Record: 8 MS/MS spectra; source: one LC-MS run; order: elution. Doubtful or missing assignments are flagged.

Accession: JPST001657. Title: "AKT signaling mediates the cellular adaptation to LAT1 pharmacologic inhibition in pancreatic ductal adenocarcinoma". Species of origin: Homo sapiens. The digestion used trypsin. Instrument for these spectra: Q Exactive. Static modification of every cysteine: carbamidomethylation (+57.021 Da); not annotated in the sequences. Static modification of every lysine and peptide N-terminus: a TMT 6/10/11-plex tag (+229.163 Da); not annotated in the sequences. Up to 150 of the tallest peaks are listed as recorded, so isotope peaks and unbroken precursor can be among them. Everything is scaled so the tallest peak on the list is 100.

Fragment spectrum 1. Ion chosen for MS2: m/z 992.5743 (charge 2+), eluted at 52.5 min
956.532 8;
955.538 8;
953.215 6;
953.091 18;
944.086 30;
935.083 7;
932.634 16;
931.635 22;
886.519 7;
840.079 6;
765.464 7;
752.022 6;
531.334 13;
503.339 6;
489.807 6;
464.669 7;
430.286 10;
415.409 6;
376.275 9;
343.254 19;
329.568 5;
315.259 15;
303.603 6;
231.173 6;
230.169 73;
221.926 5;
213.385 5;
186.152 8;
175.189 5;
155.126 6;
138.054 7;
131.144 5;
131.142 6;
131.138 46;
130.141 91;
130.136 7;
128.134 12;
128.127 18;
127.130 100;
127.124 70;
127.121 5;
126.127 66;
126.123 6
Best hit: LSTIQNS(ph)PTKK
ID confidence: firm
Formula: C76[13C]12H154N18[15N]3O27P
Theoretical neutral mass: 1983.1374 Da
Cleavages seen: 6 of 10
Taxon: Homo sapiens
Order taken from the database: I4-N6, P8-K10
Labelled peaks: 376.28: y1 +K | 931.64: y4 +PTK | 343.25: b1 +L | 430.29: b2 +S | 531.33: b3 +T | 886.52: b6 +IQN | 955.54: b7-H3PO4 | 315.26: a1 | 503.34: a3 | 230.17: tag ion | 126.12: reporter | 126.13: reporter | 127.12: reporter | 127.12: reporter | 127.13: reporter | 128.13: reporter | 128.13: reporter | 130.14: reporter | 130.14: reporter | 131.14: reporter | 131.14: reporter | 131.14: reporter | 231.17: tag ion isotope | 932.63: y4 isotope

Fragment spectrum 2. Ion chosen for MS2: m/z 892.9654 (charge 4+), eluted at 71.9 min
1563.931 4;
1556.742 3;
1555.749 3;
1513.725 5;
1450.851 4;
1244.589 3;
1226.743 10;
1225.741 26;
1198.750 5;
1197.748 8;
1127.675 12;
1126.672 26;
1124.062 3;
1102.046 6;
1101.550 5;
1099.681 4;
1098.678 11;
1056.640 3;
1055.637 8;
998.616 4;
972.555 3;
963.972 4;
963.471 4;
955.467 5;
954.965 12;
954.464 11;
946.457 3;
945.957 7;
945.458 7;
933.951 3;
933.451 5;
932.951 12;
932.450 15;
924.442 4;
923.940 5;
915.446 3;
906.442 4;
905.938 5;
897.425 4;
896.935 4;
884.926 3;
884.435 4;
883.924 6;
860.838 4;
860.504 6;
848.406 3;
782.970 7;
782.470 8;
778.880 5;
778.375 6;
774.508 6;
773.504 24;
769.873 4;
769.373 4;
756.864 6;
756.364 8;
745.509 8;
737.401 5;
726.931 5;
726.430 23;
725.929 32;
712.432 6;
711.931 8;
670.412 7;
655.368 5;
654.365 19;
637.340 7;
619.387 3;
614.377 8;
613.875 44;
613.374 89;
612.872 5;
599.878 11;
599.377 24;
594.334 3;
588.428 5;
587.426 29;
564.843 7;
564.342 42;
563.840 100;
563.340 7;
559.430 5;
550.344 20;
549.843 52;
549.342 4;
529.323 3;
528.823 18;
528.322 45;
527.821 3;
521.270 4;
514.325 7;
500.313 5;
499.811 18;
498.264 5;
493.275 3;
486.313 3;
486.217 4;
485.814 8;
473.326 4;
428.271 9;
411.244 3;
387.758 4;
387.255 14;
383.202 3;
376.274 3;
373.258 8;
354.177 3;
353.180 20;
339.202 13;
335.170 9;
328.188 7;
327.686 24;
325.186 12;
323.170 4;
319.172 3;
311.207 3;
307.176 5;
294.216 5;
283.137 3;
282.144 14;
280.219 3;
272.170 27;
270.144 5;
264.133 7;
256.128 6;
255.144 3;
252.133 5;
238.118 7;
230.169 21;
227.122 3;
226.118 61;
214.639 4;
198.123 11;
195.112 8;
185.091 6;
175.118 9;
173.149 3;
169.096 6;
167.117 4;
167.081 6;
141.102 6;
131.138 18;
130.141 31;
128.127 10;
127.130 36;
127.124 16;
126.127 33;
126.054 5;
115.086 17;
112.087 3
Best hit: KWPQGAVPQLPPSAPATSEMTTT(ph)PERPR
ID confidence: good
Formula: C149[13C]8H253N40[15N]2O48PS
Theoretical neutral mass: 3567.8315 Da
Cleavages seen: 12 of 27
Taxon: Homo sapiens
Order taken from the database: P3-Q4, P8-Q9, P11-T23, P24-E25
Labelled peaks: 175.12: y1 +R | 272.17: y2 +P | 428.27: y3 +R | 214.64: y3^2+ | 654.37: y5 +PE | 327.69: y5^2+ | 587.43: b1 +K | 294.22: b1^2+ | 773.50: b2 +W | 387.26: b2^2+ | 998.62: b4 +PQ | 499.81: b4^2+ | 1055.64: b5 +G | 528.32: b5^2+ | 1126.67: b6 +A | 563.84: b6^2+ | 1225.74: b7 +V | 613.37: b7^2+ | 1450.85: b9 +PQ | 725.93: b9^2+ | 1563.93: b10 +L | 782.47: b10^2+ | 255.14: y2-NH3 | 411.24: y3-NH3 | 637.34: y5-NH3 | 319.17: y5-NH3^2+ | 737.40: y6-H3PO4 | 1555.75: y14-H3PO4 | 778.38: y14-H3PO4^2+ | 905.94: y17-H3PO4^2+ | 954.46: y18-H3PO4^2+ | 559.43: a1 | 745.51: a2 | 1098.68: a6 | 1197.75: a7 | 141.10: internal AP-CO | 167.08: internal PS-H2O | 167.12: internal PP-CO | 169.10: internal AP | 185.09: internal PS | 195.11: internal PP | 198.12: internal PQ-CO | 226.12: internal PQ | 238.12: internal PSA-H2O | 252.13: internal PAT-H2O | 256.13: internal PSA | 264.13: internal PPS-H2O | 270.14: internal PAT | 282.14: internal PPS | 283.14: internal PQG | 325.19: internal VPQ | 339.20: internal PQL | 353.18: internal PPSA | 354.18: internal PQGA | 383.20: internal PER | 486.22: internal PATSE | 521.27: internal PPSAPA | 112.09: imm R-NH3 | 230.17: tag ion | 126.13: reporter | 127.12: reporter | 127.13: reporter | 128.13: reporter | 130.14: reporter | 131.14: reporter | 227.12: internal PQ isotope | 328.19: y5^2+ isotope | 387.76: b2^2+ isotope | 500.31: b4^2+ isotope | 528.82: b5^2+ isotope | 529.32: b5^2+ 2nd isotope | 564.34: b6^2+ isotope | 564.84: b6^2+ 2nd isotope | 588.43: b1 isotope | 613.88: b7^2+ isotope | 614.38: b7^2+ 2nd isotope | 655.37: y5 isotope | 726.43: b9^2+ isotope | 726.93: b9^2+ 2nd isotope | 774.51: b2 isotope | 778.88: y14-H3PO4^2+ isotope | 782.97: b10^2+ isotope | 906.44: y17-H3PO4^2+ isotope | 954.97: y18-H3PO4^2+ isotope | 955.47: y18-H3PO4^2+ 2nd isotope | 1056.64: b5 isotope | 1099.68: a6 isotope | 1127.68: b6 isotope | 1198.75: a7 isotope | 1226.74: b7 isotope | 1556.74: y14-H3PO4 isotope

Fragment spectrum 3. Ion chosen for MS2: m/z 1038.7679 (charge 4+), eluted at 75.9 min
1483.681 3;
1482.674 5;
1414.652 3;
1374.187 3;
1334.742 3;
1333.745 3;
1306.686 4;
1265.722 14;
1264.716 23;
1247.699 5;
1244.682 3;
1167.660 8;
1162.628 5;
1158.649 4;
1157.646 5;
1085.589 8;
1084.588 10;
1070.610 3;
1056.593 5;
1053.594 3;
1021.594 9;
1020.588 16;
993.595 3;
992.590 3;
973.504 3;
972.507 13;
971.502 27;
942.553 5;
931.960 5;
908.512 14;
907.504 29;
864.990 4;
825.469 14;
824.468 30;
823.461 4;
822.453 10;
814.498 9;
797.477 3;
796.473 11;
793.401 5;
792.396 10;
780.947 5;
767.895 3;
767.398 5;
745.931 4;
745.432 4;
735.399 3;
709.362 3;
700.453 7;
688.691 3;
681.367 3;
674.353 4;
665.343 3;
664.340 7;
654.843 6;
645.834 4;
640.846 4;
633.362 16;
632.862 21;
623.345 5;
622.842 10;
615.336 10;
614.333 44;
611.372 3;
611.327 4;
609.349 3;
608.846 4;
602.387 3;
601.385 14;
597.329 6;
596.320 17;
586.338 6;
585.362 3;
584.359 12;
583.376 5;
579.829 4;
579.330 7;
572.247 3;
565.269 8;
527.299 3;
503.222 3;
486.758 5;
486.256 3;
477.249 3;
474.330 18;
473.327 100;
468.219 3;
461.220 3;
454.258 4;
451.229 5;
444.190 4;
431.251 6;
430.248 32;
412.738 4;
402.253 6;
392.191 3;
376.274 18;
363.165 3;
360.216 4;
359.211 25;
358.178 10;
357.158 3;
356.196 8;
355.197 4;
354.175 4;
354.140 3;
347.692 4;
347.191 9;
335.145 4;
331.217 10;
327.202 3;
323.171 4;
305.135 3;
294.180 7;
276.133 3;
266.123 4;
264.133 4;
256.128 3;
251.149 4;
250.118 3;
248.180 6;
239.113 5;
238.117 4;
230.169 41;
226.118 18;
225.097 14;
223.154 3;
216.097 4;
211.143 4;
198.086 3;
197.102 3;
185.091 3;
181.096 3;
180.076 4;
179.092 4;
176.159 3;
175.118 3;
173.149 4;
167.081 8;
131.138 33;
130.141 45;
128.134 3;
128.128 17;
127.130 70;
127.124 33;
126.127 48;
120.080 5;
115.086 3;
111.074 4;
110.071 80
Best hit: EAPSPLM(ox)IHSPQMSQFQSLTHQS(ph)PPQQNVQPK
ID confidence: tentative
Alternative assignments: EAPSPLM(ox)IHSPQMS(ph)QFQSLTHQSPPQQNVQPK, speculative; EAPSPLM(ox)IHSPQMSQFQS(ph)LTHQSPPQQNVQPK, speculative; EAPSPLM(ox)IHSPQMSQFQSLT(ph)HQSPPQQNVQPK, speculative
Positional isomers that this scan does not fully resolve.
Taxon: Homo sapiens
Labelled peaks (first sequence): 376.27: y1 +K | 473.33: y2 +P | 601.39: y3 +Q | 700.45: y4 +V | 814.50: y5 +N | 942.55: y6 +Q | 1070.61: y7 +Q | 1167.66: y8 +P | 1264.72: y9 +P | 632.86: y9^2+ | 709.36: y16^3+ | 359.21: b1 +E | 430.25: b2 +A | 527.30: b3 +P | 614.33: b4 +S | 824.47: b6 +PL | 971.50: b7 +M(ox) | 1084.59: b8 +I | 611.33: b9^2+ +H | 654.84: b10^2+ +S | 767.40: b12^2+ +PQ | 583.38: y3-H2O | 584.36: y3-NH3 | 1053.59: y7-NH3 | 1247.70: y9-NH3 | 1333.75: y10-H3PO4 | 596.32: b4-H2O | 907.50: b7-CH4SO | 1020.59: b8-CH4SO | 1157.65: b9-CH4SO | 1244.68: b10-CH4SO | 645.83: b10-H2O^2+ | 331.22: a1 | 402.25: a2 | 586.34: a4 | 796.47: a6 | 1056.59: a8 | 167.08: internal PS-H2O | 185.09: internal PS | 197.10: internal HS-CO | 198.09: internal SQ-H2O | 211.14: internal PL | 216.10: internal SQ | 223.15: internal IH-CO | 225.10: internal HS | 226.12: internal PQ | 238.12: internal APS-H2O | 239.11: internal TH | 251.15: internal IH | 256.13: internal APS | 266.12: internal HQ | 276.13: internal QF | 323.17: internal PPQ | 354.18: internal PQQ | 357.16: internal PQM | 358.18: internal PLM(ox) | 363.17: internal SQF | 444.19: internal SPQM | 451.23: internal PPQQ | 468.22: internal PQQN | 565.27: internal PPQQN | 572.25: internal PQMSQ | 664.34: internal PPQQNV | 110.07: imm H | 120.08: imm F | 230.17: tag ion | 126.13: reporter | 127.12: reporter | 127.13: reporter | 128.13: reporter | 128.13: reporter | 130.14: reporter | 131.14: reporter | 111.07: imm H isotope | 360.22: b1 isotope | 431.25: b2 isotope | 474.33: y2 isotope | 585.36: y3-NH3 isotope | 597.33: b4-H2O isotope | 602.39: y3 isotope | 615.34: b4 isotope | 633.36: y9^2+ isotope | 665.34: internal PPQQNV isotope | 767.90: b12^2+ isotope | 797.48: a6 isotope | 825.47: b6 isotope | 908.51: b7-CH4SO isotope | 972.51: b7 isotope | 973.50: b7 2nd isotope | 1021.59: b8-CH4SO isotope | 1085.59: b8 isotope | 1158.65: b9-CH4SO isotope | 1265.72: y9 isotope | 1334.74: y10-H3PO4 isotope

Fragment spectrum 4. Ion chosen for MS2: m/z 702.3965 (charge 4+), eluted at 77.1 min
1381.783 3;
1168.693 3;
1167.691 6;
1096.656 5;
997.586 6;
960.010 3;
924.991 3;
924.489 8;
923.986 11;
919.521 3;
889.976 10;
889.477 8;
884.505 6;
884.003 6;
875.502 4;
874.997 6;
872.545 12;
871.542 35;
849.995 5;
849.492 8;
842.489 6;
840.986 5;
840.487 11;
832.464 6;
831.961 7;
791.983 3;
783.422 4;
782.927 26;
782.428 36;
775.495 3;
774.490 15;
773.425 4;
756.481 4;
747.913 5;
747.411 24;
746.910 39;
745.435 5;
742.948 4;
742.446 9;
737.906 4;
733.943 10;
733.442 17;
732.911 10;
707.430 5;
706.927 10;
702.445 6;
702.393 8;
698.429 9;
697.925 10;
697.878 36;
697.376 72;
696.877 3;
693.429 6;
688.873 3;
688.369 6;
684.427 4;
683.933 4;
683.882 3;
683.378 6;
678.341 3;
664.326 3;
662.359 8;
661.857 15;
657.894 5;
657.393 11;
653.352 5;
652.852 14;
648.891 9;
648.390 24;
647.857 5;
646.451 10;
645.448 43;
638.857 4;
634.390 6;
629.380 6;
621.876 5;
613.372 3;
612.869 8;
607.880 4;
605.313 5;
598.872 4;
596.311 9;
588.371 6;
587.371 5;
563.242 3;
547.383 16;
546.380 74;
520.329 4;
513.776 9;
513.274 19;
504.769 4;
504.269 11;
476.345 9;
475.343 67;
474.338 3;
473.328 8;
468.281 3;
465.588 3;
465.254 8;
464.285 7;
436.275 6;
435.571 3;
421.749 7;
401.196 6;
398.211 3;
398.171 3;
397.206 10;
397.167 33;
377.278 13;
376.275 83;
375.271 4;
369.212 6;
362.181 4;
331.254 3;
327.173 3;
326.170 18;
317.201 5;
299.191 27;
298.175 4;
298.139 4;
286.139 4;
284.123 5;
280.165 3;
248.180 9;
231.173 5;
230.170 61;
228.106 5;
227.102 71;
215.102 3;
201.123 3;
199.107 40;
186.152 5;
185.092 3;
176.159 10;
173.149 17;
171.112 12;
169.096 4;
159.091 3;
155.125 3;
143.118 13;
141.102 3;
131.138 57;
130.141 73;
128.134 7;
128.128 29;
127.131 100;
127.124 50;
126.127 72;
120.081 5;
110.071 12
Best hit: S(ph)PSSKPSLAVAVDSAPEVAVK
ID confidence: good
Formula: C113[13C]12H212N26[15N]3O40P
Theoretical neutral mass: 2805.5498 Da
Cleavages seen: 15 of 20
Taxon: Homo sapiens
Order taken from the database: P2-K5, P6-S7, S14-A15
Labelled peaks: 376.28: y1 +K | 475.34: y2 +V | 546.38: y3 +A | 645.45: y4 +V | 774.49: y5 +E | 871.54: y6 +P | 436.28: y6^2+ | 397.17: b1 +S(ph) | 513.27: b5^2+ | 605.31: b7^2+ +PS | 661.86: b8^2+ +L | 697.38: b9^2+ +A | 746.91: b10^2+ +V | 782.43: b11^2+ +A | 831.96: b12^2+ +V | 889.48: b13^2+ +D | 756.48: y5-H2O | 563.24: b3-H2O | 464.29: b5-H3PO4^2+ | 504.27: b5-H2O^2+ | 596.31: b7-H2O^2+ | 612.87: b8-H3PO4^2+ | 652.85: b8-H2O^2+ | 648.39: b9-H3PO4^2+ | 688.37: b9-H2O^2+ | 697.93: b10-H3PO4^2+ | 737.91: b10-H2O^2+ | 733.44: b11-H3PO4^2+ | 773.43: b11-H2O^2+ | 840.49: b13-H3PO4^2+ | 884.00: b14-H3PO4^2+ | 923.99: b14-H2O^2+ | 919.52: b15-H3PO4^2+ | 702.39: precursor^4+ | 141.10: internal AP-CO | 143.12: internal AV-CO | 169.10: internal AP | 171.11: internal AV | 185.09: internal PS | 199.11: internal PE-CO | 201.12: internal SL | 215.10: internal VD | 227.10: internal PE | 280.17: internal PSL-H2O | 286.14: internal AVD | 298.14: internal APE | 298.18: internal PSL | 326.17: internal PEV | 369.21: internal PSLA | 397.21: internal APEV | 468.28: internal PSLAV | 629.38: internal PSSK | 230.17: tag ion | 126.13: reporter | 127.12: reporter | 127.13: reporter | 128.13: reporter | 128.13: reporter | 130.14: reporter | 131.14: reporter | 228.11: internal PE isotope | 231.17: tag ion isotope | 327.17: internal PEV isotope | 377.28: y1 isotope | 398.17: b1 isotope | 398.21: internal APEV isotope | 476.35: y2 isotope | 504.77: b5-H2O^2+ isotope | 513.78: b5^2+ isotope | 547.38: y3 isotope | 613.37: b8-H3PO4^2+ isotope | 646.45: y4 isotope | 648.89: b9-H3PO4^2+ isotope | 653.35: b8-H2O^2+ isotope | 662.36: b8^2+ isotope | 688.87: b9-H2O^2+ isotope | 697.88: b9^2+ isotope | 698.43: b10-H3PO4^2+ isotope | 733.94: b11-H3PO4^2+ isotope | 747.41: b10^2+ isotope | 747.91: b10^2+ 2nd isotope | 775.50: y5 isotope | 782.93: b11^2+ isotope | 783.42: b11^2+ 2nd isotope | 832.46: b12^2+ isotope | 840.99: b13-H3PO4^2+ isotope | 872.55: y6 isotope | 884.51: b14-H3PO4^2+ isotope | 889.98: b13^2+ isotope | 924.49: b14-H2O^2+ isotope | 924.99: b14-H2O^2+ 2nd isotope

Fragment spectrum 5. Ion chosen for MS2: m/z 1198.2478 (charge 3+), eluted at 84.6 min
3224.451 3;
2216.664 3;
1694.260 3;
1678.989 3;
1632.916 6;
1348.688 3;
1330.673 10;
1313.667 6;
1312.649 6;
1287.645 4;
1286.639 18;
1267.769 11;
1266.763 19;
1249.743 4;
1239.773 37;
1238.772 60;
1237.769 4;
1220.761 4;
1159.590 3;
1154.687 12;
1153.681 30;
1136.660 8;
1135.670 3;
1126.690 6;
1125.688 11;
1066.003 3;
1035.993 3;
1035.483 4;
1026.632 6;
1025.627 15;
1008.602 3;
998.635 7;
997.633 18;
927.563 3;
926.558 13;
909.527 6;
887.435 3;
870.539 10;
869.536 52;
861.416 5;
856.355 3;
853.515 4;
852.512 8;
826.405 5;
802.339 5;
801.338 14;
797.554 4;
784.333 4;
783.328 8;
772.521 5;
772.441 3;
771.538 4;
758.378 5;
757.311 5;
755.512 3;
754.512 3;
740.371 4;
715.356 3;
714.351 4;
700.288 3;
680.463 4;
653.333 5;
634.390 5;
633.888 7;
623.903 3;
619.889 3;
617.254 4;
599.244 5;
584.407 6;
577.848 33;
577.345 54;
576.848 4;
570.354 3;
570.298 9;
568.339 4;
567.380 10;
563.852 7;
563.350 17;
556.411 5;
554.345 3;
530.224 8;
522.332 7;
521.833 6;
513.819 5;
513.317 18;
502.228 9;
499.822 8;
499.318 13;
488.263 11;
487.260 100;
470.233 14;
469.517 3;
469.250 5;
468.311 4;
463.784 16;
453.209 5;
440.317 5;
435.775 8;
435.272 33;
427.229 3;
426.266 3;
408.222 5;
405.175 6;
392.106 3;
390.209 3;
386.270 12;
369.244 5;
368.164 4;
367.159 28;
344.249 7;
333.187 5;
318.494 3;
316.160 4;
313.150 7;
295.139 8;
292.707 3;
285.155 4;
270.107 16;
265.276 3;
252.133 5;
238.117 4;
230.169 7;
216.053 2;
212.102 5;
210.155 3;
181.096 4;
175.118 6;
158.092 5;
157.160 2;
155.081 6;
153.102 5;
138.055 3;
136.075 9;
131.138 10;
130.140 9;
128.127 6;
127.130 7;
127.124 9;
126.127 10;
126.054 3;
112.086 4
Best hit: RVVLGDGVQLPPGDYSTT(ph)PGGTLFSTT(ph)PGGTR
ID confidence: speculative
Alternative assignments: RVVLGDGVQLPPGDYS(ph)TTPGGTLFSTT(ph)PGGTR, speculative; RVVLGDGVQLPPGDY(ph)STTPGGTLFSTT(ph)PGGTR, speculative; RVVLGDGVQLPPGDYST(ph)TPGGTLFSTT(ph)PGGTR, speculative
Positional isomers that this scan does not fully resolve.
Taxon: Homo sapiens
Labelled peaks (first sequence): 175.12: y1 +R | 333.19: y3 +GT | 390.21: y4 +G | 487.26: y5 +P | 856.36: y8 +STT(ph) | 386.27: b1 +R | 584.41: b3 +VV | 292.71: b3^2+ | 754.51: b5 +LG | 869.54: b6 +D | 435.27: b6^2+ | 926.56: b7 +G | 463.78: b7^2+ | 1025.63: b8 +V | 513.32: b8^2+ | 1153.68: b9 +Q | 577.35: b9^2+ | 1266.76: b10 +L | 633.89: b10^2+ | 1632.92: b14 | 158.09: y1-NH3 | 316.16: y3-NH3 | 469.25: y5-H2O | 470.23: y5-NH3 | 570.30: y6-H3PO4 | 758.38: y8-H3PO4 | 1330.67: y14-H3PO4 | 468.31: b2-NH3 | 567.38: b3-NH3 | 680.46: b4-NH3 | 369.24: b5-NH3^2+ | 852.51: b6-NH3 | 426.27: b6-H2O^2+ | 909.53: b7-NH3 | 1008.60: b8-NH3 | 1135.67: b9-H2O | 1136.66: b9-NH3 | 568.34: b9-H2O^2+ | 1249.74: b10-NH3 | 1286.64: b23-H2O^2+ | 556.41: a3 | 997.63: a8 | 1125.69: a9 | 1238.77: a10 | 155.08: internal PG | 212.10: internal PGG | 252.13: internal PPG | 270.11: internal PGD | 285.16: internal GVQ | 313.15: internal PGGT | 367.16: internal PPGD | 530.22: internal PPGDY | 617.25: internal PPGDYS | 112.09: imm R-NH3 | 136.08: imm Y | 230.17: tag ion | 126.13: reporter | 127.12: reporter | 127.13: reporter | 128.13: reporter | 130.14: reporter | 131.14: reporter | 368.16: internal PPGD isotope | 435.78: b6^2+ isotope | 488.26: y5 isotope | 513.82: b8^2+ isotope | 577.85: b9^2+ isotope | 634.39: b10^2+ isotope | 853.52: b6-NH3 isotope | 870.54: b6 isotope | 927.56: b7 isotope | 998.64: a8 isotope | 1026.63: b8 isotope | 1126.69: a9 isotope | 1154.69: b9 isotope | 1239.77: a10 isotope | 1267.77: b10 isotope

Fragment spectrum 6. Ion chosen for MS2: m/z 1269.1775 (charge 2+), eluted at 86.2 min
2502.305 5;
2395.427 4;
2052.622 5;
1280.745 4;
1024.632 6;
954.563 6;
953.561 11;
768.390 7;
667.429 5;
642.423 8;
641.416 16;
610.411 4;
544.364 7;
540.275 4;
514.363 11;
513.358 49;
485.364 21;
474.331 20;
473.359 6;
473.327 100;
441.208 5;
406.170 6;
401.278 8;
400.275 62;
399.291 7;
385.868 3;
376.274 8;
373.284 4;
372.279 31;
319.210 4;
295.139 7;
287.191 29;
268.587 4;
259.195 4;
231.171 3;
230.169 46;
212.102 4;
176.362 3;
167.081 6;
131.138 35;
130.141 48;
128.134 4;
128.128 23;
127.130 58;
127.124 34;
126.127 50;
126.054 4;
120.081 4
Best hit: GLLPGGTQVLDGTSGFS(ph)PAPK
ID confidence: fair
Alternative assignments: GLLPGGTQVLDGTS(ph)GFSPAPK, speculative; GLLPGGTQVLDGT(ph)SGFSPAPK, speculative
Positional isomers that this scan does not fully resolve.
Taxon: Homo sapiens
Labelled peaks (first sequence): 376.27: y1 +K | 473.33: y2 +P | 544.36: y3 +A | 641.42: y4 +P | 287.19: b1 +G | 400.28: b2 +L | 513.36: b3 +L | 610.41: b4 +P | 667.43: b5 +G | 953.56: b8 +GTQ | 1280.75: b11 +VLD | 259.20: a1 | 372.28: a2 | 485.36: a3 | 212.10: internal PGG | 441.21: internal PGGTQ | 540.28: internal PGGTQV | 120.08: imm F | 230.17: tag ion | 126.13: reporter | 127.12: reporter | 127.13: reporter | 128.13: reporter | 128.13: reporter | 130.14: reporter | 131.14: reporter | 231.17: tag ion isotope | 373.28: a2 isotope | 401.28: b2 isotope | 474.33: y2 isotope | 514.36: b3 isotope | 642.42: y4 isotope | 954.56: b8 isotope

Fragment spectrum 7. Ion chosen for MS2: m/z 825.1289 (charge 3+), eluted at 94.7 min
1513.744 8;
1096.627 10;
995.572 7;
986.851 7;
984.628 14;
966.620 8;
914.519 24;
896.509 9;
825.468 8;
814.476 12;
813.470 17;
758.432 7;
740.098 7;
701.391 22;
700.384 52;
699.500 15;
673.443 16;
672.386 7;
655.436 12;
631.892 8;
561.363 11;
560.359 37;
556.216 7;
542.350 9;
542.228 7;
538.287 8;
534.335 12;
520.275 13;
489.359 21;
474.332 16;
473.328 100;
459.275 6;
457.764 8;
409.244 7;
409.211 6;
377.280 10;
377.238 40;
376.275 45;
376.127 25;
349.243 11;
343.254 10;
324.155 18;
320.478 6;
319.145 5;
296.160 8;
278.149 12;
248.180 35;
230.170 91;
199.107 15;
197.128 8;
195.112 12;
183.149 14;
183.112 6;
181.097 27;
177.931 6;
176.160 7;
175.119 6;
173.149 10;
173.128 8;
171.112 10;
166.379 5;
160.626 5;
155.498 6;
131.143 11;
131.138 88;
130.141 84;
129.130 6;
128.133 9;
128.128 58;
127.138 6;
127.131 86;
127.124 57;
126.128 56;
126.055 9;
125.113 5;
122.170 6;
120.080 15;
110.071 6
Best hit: FPPEITVTPPT(ph)PTLLSPK
ID confidence: tentative
Alternative assignments: FPPEITVT(ph)PPTPTLLSPK, speculative
Positional isomers that this scan does not fully resolve.
Taxon: Homo sapiens
Labelled peaks (first sequence): 376.28: y1 +K | 473.33: y2 +P | 560.36: y3 +S | 673.44: y4 +L | 984.63: y7 +PTL | 377.24: b1 +F | 700.38: b4 +PPE | 813.47: b5 +I | 914.52: b6 +T | 542.35: y3-H2O | 655.44: y4-H2O | 966.62: y7-H2O | 534.34: y8-H3PO4^2+ | 896.51: b6-H2O | 995.57: b7-H2O | 1096.63: b8-H2O | 349.24: a1 | 171.11: internal TP-CO | 181.10: internal TP-H2O | 195.11: internal PP | 199.11: internal TP | 278.15: internal TPP-H2O | 296.16: internal TPP | 324.16: internal PPE | 376.13: internal PPT(ph) | 538.29: internal PPEIT | 120.08: imm F | 230.17: tag ion | 126.13: reporter | 127.12: reporter | 127.13: reporter | 127.14: reporter | 128.13: reporter | 128.13: reporter | 129.13: reporter | 130.14: reporter | 131.14: reporter | 131.14: reporter | 377.28: y1 isotope | 474.33: y2 isotope | 561.36: y3 isotope | 701.39: b4 isotope | 814.48: b5 isotope

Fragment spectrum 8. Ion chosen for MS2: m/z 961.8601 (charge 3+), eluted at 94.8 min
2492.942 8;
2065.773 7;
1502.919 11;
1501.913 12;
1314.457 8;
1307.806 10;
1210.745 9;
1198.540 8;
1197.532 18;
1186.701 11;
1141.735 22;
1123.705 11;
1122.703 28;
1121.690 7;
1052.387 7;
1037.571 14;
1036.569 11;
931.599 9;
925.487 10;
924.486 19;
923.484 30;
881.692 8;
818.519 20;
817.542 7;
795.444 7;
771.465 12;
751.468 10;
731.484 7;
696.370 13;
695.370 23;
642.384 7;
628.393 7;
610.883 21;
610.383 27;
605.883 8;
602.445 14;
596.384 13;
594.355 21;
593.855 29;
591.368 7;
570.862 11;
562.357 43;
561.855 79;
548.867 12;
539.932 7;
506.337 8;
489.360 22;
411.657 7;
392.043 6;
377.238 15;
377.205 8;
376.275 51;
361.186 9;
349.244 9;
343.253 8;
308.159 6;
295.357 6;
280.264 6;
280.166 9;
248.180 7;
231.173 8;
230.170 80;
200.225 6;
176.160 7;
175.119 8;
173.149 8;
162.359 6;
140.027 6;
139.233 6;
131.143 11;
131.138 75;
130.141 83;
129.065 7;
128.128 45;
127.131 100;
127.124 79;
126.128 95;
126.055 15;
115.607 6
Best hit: M(ox)LGQKAT(ph)PPPS(ph)PLLSELLK
ID confidence: firm
Formula: C116[13C]12H220N25[15N]3O39P2S
Theoretical neutral mass: 2882.5602 Da
Cleavages seen: 8 of 18
Order taken from the database: L2-S11, P12-L13
Labelled peaks: 376.28: y1 +K | 489.36: y2 +L | 602.45: y3 +L | 731.48: y4 +E | 818.52: y5 +S | 931.60: y6 +L | 1141.74: y8 +PL | 377.21: b1 +M(ox) | 1210.75: y9-H3PO4 | 605.88: y9-H3PO4^2+ | 1307.81: y10-H3PO4 | 1501.91: y12-H3PO4 | 751.47: y12-H3PO4^2+ | 1186.70: b7-H3PO4 | 593.86: b7-H3PO4^2+ | 642.38: b8-H3PO4^2+ | 230.17: tag ion | 126.13: reporter | 127.12: reporter | 127.13: reporter | 128.13: reporter | 130.14: reporter | 131.14: reporter | 131.14: reporter | 231.17: tag ion isotope | 594.36: b7-H3PO4^2+ isotope | 1502.92: y12-H3PO4 isotope